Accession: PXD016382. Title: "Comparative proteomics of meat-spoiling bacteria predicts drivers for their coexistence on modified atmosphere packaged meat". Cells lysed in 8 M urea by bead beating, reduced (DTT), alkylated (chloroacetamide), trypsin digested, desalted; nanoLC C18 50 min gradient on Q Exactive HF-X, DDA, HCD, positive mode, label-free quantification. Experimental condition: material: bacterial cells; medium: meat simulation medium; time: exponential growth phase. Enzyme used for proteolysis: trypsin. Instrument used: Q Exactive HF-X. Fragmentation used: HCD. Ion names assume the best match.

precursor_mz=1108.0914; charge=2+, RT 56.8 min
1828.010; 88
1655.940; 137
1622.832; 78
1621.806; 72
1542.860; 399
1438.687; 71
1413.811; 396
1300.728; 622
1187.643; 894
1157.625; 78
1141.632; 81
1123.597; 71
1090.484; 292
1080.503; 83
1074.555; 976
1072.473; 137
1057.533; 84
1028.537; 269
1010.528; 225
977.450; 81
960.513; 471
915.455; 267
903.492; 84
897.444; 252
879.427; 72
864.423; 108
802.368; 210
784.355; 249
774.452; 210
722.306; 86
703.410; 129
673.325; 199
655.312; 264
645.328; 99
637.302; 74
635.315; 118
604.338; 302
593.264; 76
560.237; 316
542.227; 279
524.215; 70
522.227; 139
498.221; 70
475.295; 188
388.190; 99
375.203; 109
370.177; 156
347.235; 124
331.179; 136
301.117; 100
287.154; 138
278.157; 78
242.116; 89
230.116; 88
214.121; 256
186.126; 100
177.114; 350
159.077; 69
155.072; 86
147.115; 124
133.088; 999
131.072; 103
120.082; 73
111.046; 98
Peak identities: 147.12 y1+; 159.08 b2+; 230.12 int(TQ); 242.12 b3-H2O+; 301.12 int(QGD); 347.24 y3+; 370.18 b4-H2O+; 388.19 b4+; 475.30 y4+; 542.23 b6-H2O+; 560.24 b6+; 604.34 y5+; 645.33 a7+; 655.31 b7-H2O+; 673.33 b7+; 703.41 y6+; 774.45 y7+; 784.36 b8-H2O+; 802.37 b8+; 897.44 b9-H2O+; 903.49 y8+; 915.46 b9+; 960.51 y9+; 1010.53 b10-H2O+; 1028.54 b10+; 1057.53 y10-NH3+; 1074.56 y10+; 1141.63 b11+; 1187.64 y11+; 1300.73 y12+; 1413.81 y13+; 1542.86 y14+; 1655.94 y15+; 1828.01 y17+
Putative IDs:
- TGTQGDIELLINGEAVEQTVK (secure, 99%)
Mods: none
Calculated mass: 2214.1380 Da
Share of listed intensity explained: 66%
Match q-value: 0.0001
Protein: DsrE family protein (KII88_02035, A0AB35FY48)
Protein positions: 30-50
Order not shown by the fragments: T1-G2, T3-Q4, G5-D6, T19-V20